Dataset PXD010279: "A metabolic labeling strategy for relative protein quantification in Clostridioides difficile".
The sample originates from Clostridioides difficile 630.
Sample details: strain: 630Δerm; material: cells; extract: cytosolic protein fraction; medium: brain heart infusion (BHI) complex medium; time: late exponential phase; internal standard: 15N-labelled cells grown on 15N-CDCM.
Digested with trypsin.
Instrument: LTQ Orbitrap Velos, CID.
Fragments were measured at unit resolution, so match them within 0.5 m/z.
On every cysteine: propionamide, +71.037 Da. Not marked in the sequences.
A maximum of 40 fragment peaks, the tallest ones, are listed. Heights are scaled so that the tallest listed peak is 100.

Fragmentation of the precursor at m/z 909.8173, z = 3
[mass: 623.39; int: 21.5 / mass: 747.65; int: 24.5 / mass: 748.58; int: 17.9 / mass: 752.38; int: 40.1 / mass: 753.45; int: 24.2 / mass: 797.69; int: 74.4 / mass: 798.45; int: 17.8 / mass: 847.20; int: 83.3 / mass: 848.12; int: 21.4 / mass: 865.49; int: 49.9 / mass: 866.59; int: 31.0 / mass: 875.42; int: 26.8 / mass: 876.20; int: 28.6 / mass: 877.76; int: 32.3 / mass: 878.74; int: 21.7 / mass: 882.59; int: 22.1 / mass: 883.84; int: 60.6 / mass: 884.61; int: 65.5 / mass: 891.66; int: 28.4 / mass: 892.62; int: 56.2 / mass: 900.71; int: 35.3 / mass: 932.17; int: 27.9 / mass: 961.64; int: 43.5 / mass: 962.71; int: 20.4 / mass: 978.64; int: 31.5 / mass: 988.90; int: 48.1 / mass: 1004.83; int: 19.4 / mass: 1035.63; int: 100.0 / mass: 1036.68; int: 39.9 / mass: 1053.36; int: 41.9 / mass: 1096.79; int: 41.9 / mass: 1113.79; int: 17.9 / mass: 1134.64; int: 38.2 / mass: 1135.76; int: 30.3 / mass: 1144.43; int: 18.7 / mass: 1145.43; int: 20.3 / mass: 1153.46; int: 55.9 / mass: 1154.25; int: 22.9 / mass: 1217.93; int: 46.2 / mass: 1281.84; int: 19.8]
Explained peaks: 1035.63 = y9; 847.20 = b15++; 797.69 = b14++; 883.84 = y15++; 1153.46 = b21++; 865.49 = y7; 988.90 = b18++; 1217.93 = b22++; 961.64 = b9; 1053.36 = b19++; 1096.79 = b20++; 752.38 = y6; 1036.68 = y9 13C; 1134.64 = y10; 978.64 = y8; 866.59 = y7 13C; 1135.76 = y10 13C; 932.17 = b17++; 753.45 = y6 13C; 623.39 = y5; 962.71 = b9 13C; 1281.84 = y11
Proposed peptide: INHLLGVDVPMEQFVGILESLEFK - near certain, 99%
PTMs: none
Formula: C126H199N29O36S
Theoretical neutral mass: 2726.4353 Da
Precursor error: -1.9 ppm
Source protein: Phenylalanine--tRNA ligase beta subunit (pheT, Q189P6)
Organism: Clostridioides difficile
Residues whose order the peaks leave open: I1-V9, P10-Q13, F23-K24